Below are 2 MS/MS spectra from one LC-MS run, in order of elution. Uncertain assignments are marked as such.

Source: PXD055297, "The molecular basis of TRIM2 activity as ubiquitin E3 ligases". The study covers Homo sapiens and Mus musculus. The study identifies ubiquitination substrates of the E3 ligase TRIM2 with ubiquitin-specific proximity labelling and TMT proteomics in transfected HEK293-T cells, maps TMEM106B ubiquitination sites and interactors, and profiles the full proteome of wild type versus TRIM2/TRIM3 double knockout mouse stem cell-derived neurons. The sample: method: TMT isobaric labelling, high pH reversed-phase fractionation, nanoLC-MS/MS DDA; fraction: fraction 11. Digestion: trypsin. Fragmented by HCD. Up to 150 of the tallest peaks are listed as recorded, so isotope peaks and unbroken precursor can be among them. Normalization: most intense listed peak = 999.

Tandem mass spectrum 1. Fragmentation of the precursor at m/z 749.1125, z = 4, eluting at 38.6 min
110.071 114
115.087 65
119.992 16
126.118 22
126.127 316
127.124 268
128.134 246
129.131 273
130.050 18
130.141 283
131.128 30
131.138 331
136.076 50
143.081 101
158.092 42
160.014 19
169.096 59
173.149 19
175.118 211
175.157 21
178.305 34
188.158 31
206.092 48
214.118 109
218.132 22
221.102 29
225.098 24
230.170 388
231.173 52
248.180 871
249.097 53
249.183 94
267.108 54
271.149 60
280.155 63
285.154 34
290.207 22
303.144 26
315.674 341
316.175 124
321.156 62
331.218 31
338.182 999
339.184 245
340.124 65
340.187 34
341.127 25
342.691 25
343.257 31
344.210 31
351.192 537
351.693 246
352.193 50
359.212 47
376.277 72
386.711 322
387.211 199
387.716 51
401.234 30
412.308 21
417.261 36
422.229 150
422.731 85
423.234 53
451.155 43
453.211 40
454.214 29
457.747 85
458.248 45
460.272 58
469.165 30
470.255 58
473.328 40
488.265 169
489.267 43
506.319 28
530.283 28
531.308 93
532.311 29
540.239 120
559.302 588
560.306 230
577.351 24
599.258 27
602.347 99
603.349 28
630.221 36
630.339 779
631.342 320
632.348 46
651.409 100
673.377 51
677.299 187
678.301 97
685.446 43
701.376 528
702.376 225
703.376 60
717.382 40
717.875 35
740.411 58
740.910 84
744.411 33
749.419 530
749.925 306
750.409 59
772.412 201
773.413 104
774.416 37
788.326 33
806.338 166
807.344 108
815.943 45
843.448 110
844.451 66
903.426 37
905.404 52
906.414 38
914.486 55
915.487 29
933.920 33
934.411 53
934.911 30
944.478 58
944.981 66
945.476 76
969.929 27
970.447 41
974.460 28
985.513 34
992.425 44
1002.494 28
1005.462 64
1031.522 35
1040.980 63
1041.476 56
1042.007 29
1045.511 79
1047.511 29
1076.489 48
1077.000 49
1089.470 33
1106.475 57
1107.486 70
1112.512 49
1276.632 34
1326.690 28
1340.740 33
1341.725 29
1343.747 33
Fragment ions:
mz,ion
175.118,y1 +R
701.376,y9
351.192,y9(2+)
772.412,y10 +A
386.711,y10(2+)
843.448,y11 +A
422.229,y11(2+)
914.486,y12 +A
457.747,y12(2+)
985.513,y13 +A
788.326,b7
158.092,y1-17
599.258,b5-17
970.447,b9-18
126.118,reporter ion
126.127,reporter ion
127.124,reporter ion
128.134,reporter ion
129.131,reporter ion
130.141,reporter ion
131.138,reporter ion
351.693,y9(2+) isotope
352.193,y9(2+) 2nd isotope
387.211,y10(2+) isotope
387.716,y10(2+) 2nd isotope
422.731,y11(2+) isotope
423.234,y11(2+) 2nd isotope
458.248,y12(2+) isotope
702.376,y9 isotope
703.376,y9 2nd isotope
773.413,y10 isotope
774.416,y10 2nd isotope
844.451,y11 isotope
915.487,y12 isotope
Sequence: [+42.0106]-M[+15.9949]NAQLDGLSVSSSSTGSLGSAAAAAGGGGGAGLR
Estimated confidence: 60%
Other possibilities: none found

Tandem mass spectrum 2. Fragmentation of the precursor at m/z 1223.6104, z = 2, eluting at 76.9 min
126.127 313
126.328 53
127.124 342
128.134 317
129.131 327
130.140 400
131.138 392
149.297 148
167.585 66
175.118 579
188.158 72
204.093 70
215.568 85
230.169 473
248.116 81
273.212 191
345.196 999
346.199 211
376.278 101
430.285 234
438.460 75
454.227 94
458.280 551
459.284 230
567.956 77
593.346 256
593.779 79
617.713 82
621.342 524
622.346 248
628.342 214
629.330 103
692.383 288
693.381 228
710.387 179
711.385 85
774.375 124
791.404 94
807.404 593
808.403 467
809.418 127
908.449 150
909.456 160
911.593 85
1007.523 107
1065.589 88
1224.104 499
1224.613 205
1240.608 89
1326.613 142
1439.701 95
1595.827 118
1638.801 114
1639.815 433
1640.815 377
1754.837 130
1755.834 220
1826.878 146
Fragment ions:
mz,ion
175.118,y1 +R
628.342,y6
791.404,y7 +Y
1754.837,y17
345.196,b1 +[+229.1629]-D
458.280,b2 +L
621.342,b3 +Y
692.383,b4 +A
774.375,y7-17
430.285,a2
593.346,a3
454.227,int. PGIAD
230.169,tag ion
126.127,reporter ion
127.124,reporter ion
128.134,reporter ion
129.131,reporter ion
130.140,reporter ion
131.138,reporter ion
346.199,b1 isotope
459.284,b2 isotope
622.346,b3 isotope
693.381,b4 isotope
1755.834,y17 isotope
Sequence: [+229.1629]-DLYANTVLSGGSTM[+15.9949]YPGIADR
Estimated confidence: 90%
Other possibilities: none found
Modified residues: a TMT 6/10/11-plex tag on the N-terminus and oxidation on M14
Bonds covered: 7 of 20
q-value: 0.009
Taxon: Homo sapiens